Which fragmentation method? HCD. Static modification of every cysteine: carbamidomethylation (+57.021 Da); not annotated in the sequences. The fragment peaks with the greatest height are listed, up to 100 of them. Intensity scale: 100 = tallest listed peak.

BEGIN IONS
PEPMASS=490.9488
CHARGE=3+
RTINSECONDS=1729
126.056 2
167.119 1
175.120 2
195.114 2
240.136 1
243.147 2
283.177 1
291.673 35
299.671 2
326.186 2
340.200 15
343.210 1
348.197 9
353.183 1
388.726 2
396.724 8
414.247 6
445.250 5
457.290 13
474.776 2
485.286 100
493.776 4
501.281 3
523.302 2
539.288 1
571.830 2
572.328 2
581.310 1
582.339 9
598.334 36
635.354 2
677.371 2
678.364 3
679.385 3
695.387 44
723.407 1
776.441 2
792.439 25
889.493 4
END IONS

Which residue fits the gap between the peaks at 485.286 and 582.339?
Gap: 97.053 | Match: proline (P) | Residue mass: 97.053

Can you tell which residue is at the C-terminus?
R, that is, arginine.

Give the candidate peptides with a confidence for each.
RLSGAPPPPPSAPAR 99%

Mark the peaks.
167.119 [int PP-CO] | 175.120 [y1+] | 195.114 [int PP] | 240.136 [int APA] | 243.147 [b5++] | 291.673 [b6++] | 299.671 [y6++] | 326.186 [y3-NH3+] | 340.200 [b7++] | 343.210 [y3+] | 348.197 [y7++] | 353.183 [int PPSA] | 388.726 [b8++] | 396.724 [y8++] | 414.247 [b4+] | 445.250 [y9++] | 457.290 [a5+] | 485.286 [b5+] | 493.776 [y10++] | 501.281 [y5+] | 581.310 [y6-NH3+] | 582.339 [b6+] | 598.334 [y6+] | 677.371 [y7-H2O+] | 678.364 [y7-NH3+] | 695.387 [y7+] | 776.441 [b8+] | 792.439 [y8+] | 889.493 [y9+]